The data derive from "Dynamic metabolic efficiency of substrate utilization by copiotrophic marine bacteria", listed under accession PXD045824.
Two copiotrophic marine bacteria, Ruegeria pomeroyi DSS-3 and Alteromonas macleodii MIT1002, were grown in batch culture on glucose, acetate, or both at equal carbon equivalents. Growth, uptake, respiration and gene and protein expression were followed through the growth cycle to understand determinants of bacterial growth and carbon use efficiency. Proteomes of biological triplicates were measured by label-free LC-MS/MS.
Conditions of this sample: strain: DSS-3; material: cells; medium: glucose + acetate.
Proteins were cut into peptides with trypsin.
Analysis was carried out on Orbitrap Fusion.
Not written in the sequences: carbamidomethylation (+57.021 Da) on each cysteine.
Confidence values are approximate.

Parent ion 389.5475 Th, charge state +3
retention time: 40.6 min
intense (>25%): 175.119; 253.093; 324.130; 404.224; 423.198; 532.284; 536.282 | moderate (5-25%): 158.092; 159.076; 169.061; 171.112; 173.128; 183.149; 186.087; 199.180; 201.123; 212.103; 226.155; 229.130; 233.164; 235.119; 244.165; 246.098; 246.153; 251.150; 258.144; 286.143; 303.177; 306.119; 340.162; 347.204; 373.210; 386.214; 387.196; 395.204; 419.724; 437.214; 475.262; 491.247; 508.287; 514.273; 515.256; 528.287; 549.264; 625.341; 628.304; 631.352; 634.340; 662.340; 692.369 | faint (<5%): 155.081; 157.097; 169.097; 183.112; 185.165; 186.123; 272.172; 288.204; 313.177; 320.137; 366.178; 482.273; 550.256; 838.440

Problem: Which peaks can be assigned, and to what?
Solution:
157.097 int. VG
158.092 y1-NH3
159.076 int. GT
171.112 int. AV
175.119 y1
186.087 int. GAG
212.103 b4 2+
229.130 y2-NH3
246.153 y2
253.093 b2
306.119 b3-H2O
324.130 b3
347.204 y3
386.214 y4-H2O
387.196 y4-NH3
395.204 a4
404.224 y4
423.198 b4
475.262 y5
508.287 a5
514.273 y6-H2O
515.256 y6-NH3
532.284 y6
536.282 b5
631.352 y7
692.369 b7

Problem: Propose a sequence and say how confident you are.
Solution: HDAVLVGAGTAR
Reliability: 99%
Also possible: n/a

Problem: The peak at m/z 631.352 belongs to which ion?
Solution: At m/z 631.352 the ion is y7, which denotes the last 7 residues (VGAGTAR), charge 1+.